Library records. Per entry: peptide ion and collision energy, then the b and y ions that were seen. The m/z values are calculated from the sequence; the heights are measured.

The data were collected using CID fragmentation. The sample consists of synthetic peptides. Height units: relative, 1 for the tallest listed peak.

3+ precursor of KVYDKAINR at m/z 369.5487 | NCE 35
175.119 0.023 = y1
201.627 0.009 = y3^2
228.171 0.020 = b2
237.145 0.164 = y4^2
289.162 0.200 = y2
301.193 0.188 = y5^2
317.682 0.015 = b5^2
353.200 0.055 = b6^2
391.234 0.014 = b3
402.246 0.265 = y3
409.742 0.019 = b7^2
440.238 0.530 = y7^2
473.283 0.224 = y4
489.772 1.000 = y8^2
506.261 0.089 = b4
601.378 0.011 = y5
634.356 0.089 = b5
705.393 0.001 = b6
716.405 0.016 = y6

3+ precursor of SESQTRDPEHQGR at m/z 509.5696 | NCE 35
175.119 0.006 = y1
217.082 0.072 = b2
232.140 0.045 = y2
249.133 0.106 = y4^2
304.114 0.024 = b3
345.164 0.005 = b6^2
360.199 0.104 = y3
362.180 1.000 = y6^2
402.678 0.019 = b7^2
419.694 0.020 = y7^2
432.173 0.220 = b4
497.744 0.653 = y8^2
533.220 0.011 = b5
548.268 0.128 = y9^2
584.255 0.073 = b10^2
612.297 0.053 = y10^2
626.300 0.053 = y5
648.284 0.018 = b11^2
655.813 0.564 = y11^2
676.795 0.011 = b12^2
689.321 0.030 = b6
723.353 0.073 = y6
804.348 0.552 = b7
1030.444 0.018 = b9

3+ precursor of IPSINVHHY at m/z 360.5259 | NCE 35
182.081 0.006 = y1
211.144 0.013 = b2
228.603 0.002 = y3^2
278.137 0.003 = y4^2
298.176 0.001 = b3
319.140 0.006 = y2
335.159 0.003 = y5^2
381.219 0.001 = b7^2
391.701 0.002 = y6^2
411.260 0.001 = b4
435.217 0.097 = y7^2
449.748 0.014 = b8^2
456.199 0.011 = y3
483.743 1.000 = y8^2
525.303 0.005 = b5
555.267 0.004 = y4
624.372 0.001 = b6
669.310 0.008 = y5
761.430 0.001 = b7
782.394 0.003 = y6
869.426 0.001 = y7

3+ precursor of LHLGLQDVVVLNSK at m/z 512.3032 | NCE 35
147.113 0.057 = y1
174.598 0.006 = y3^2
211.132 0.067 = b4^2
231.140 0.006 = y4^2
234.145 0.032 = y2
251.150 0.035 = b2
280.674 0.036 = y5^2
330.208 0.143 = y6^2
331.703 0.054 = b6^2
348.188 0.153 = y3
364.234 0.020 = b3
379.742 0.044 = y7^2
389.216 0.062 = b7^2
421.256 0.061 = b4
437.256 0.066 = y8^2
438.751 0.618 = b8^2
461.272 0.300 = y4
488.285 1.000 = b9^2
501.285 0.157 = y9^2
534.340 0.029 = b5
537.819 0.451 = b10^2
560.340 0.514 = y5
586.338 0.035 = y11^2
594.361 0.397 = b11^2
642.880 0.101 = y12^2
651.382 0.074 = b12^2
659.409 0.743 = y6
662.398 0.104 = b6
758.477 0.020 = y7
777.425 0.120 = b7
873.504 0.033 = y8
876.494 0.143 = b8
975.562 0.033 = b9
1001.563 0.002 = y9
1074.631 0.002 = b10

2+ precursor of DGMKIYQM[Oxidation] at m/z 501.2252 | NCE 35
166.053 0.297 = y1
173.056 0.025 = b2
273.141 0.002 = b5^2
294.112 0.234 = y2
304.096 0.143 = b3
349.681 0.005 = y5^2
415.201 0.087 = y6^2
418.702 0.060 = b7^2
432.191 0.140 = b4
443.712 0.063 = y7^2
457.175 0.403 = y3
545.275 0.358 = b5
570.259 0.184 = y4
698.354 0.398 = y5
708.339 0.518 = b6
829.395 0.050 = y6
836.397 1.000 = b7
886.416 0.004 = y7

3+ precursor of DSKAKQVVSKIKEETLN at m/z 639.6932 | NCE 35
203.066 0.011 = b2
246.145 0.028 = y2
265.650 0.004 = b5^2
329.680 0.017 = b6^2
331.161 0.012 = b3
347.193 0.017 = y3
367.190 0.009 = y6^2
379.214 0.030 = b7^2
402.198 0.051 = b4
428.748 0.071 = b8^2
472.264 0.034 = b9^2
476.235 0.017 = y4
530.293 0.039 = b5
531.295 0.043 = y9^2
536.311 0.169 = b10^2
580.830 0.084 = y10^2
592.854 0.109 = b11^2
605.278 0.041 = y5
630.364 0.229 = y11^2
656.901 0.077 = b12^2
658.352 0.039 = b6
694.393 0.044 = y12^2
721.422 0.040 = b13^2
733.373 0.085 = y6
757.420 0.078 = b7
758.441 0.099 = y13^2
785.944 0.194 = b14^2
793.959 0.212 = y14^2
836.467 0.146 = b15^2
846.457 0.144 = y7
856.489 0.086 = b8
858.007 0.061 = y15^2
893.009 1.000 = b16^2
901.523 0.017 = y16^2
943.521 0.045 = b9
974.552 0.020 = y8
1061.584 0.077 = y9
1071.616 0.008 = b10
1160.652 0.009 = y10
1184.700 0.013 = b11
1259.721 0.002 = y11
1312.795 0.002 = b12
1441.837 0.001 = b13

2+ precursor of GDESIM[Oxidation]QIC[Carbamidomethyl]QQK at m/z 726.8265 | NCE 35
275.171 0.044 = y2
302.098 0.018 = b3
389.130 0.024 = b4
402.705 0.001 = y6^2
403.230 0.120 = y3
476.223 0.043 = y7^2
502.214 0.109 = b5
532.765 0.045 = y8^2
563.261 1.000 = y4
576.281 0.170 = y9^2
640.802 0.113 = y10^2
649.250 0.091 = b6
676.345 0.226 = y5
698.316 0.016 = y11^2
777.308 0.083 = b7
804.403 0.291 = y6
890.392 0.511 = b8
951.439 0.633 = y7
1050.423 0.178 = b9
1064.523 0.074 = y8
1151.555 0.072 = y9
1178.482 0.106 = b10
1280.597 0.003 = y10
1306.540 0.183 = b11

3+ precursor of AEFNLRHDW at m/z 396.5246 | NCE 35
201.087 0.090 = b2
205.097 0.025 = y1
229.095 0.001 = y3^2
307.146 0.002 = y4^2
320.124 0.009 = y2
348.155 0.003 = b3
363.688 0.003 = y5^2
366.195 0.003 = b6^2
420.709 0.021 = y6^2
434.725 0.010 = b7^2
457.183 0.003 = y3
462.198 0.001 = b4
492.238 0.019 = b8^2
494.243 1.000 = y7^2
558.765 0.150 = y8^2
575.282 0.001 = b5
613.284 0.001 = y4
726.368 0.001 = y5
731.383 0.001 = b6
840.411 0.001 = y6
868.442 0.001 = b7

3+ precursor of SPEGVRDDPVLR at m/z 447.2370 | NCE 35
175.119 0.043 = y1
185.092 0.151 = b2
242.666 0.068 = y4^2
288.203 0.044 = y2
300.179 0.023 = y5^2
314.135 0.108 = b3
371.156 0.061 = b4
371.180 0.061 = b7^2
387.271 0.070 = y3
428.693 0.623 = b8^2
435.743 0.280 = y7^2
470.225 0.034 = b5
477.220 0.031 = b9^2
484.324 0.550 = y4
485.277 0.220 = y8^2
513.788 0.452 = y9^2
526.754 0.019 = b10^2
578.309 1.000 = y10^2
599.351 0.025 = y5
626.326 0.028 = b6
626.836 0.181 = y11^2
714.378 0.015 = y6
741.353 0.003 = b7
856.380 0.018 = b8
953.432 0.007 = b9